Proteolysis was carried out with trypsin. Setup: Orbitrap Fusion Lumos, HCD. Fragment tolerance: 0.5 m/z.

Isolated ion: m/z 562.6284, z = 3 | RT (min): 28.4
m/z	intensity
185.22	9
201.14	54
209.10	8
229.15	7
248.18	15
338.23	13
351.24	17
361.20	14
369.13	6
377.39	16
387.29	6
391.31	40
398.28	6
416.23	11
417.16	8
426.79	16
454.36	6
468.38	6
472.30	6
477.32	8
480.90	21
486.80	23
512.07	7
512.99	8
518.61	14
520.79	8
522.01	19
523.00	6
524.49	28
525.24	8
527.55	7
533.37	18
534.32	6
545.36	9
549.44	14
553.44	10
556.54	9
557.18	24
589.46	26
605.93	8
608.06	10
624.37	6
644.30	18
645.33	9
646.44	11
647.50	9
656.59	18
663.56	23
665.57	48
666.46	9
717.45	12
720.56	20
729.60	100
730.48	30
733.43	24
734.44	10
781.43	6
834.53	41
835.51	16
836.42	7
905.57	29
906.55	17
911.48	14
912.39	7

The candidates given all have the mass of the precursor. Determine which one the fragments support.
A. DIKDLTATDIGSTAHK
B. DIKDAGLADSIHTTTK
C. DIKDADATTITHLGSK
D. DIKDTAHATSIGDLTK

Answer: D, DIKDTAHATSIGDLTK. Looking at matched b and y ions, we get 7 for A, 7 for B, 6 for C and 22 for D.

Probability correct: 99%
Labelled peaks: 248.18 [y2+], 361.20 [y3+], 533.37 [y5+], 646.44 [y6+], 733.43 [y7+], 834.53 [y8+], 905.57 [y9+], 522.01 [y10++], 608.06 [y12++], 665.57 [y13++], 729.60 [y14++], 229.15 [b2+], 472.30 [b4+], 644.30 [b6+], 781.43 [b7+], 391.31 [b7++], 426.79 [b8++], 477.32 [b9++], 520.79 [b10++], 605.93 [b12++], 663.56 [b13++], 512.99 [y10-H2O++], 454.36 [b4-H2O+], 468.38 [b9-H2O++], 201.14 [a2+], 545.36 [a5+], 534.32 [y5+ M+1], 645.33 [b6+ M+1], 734.44 [y7+ M+1], 835.51 [y8+ M+1], 906.55 [y9+ M+1]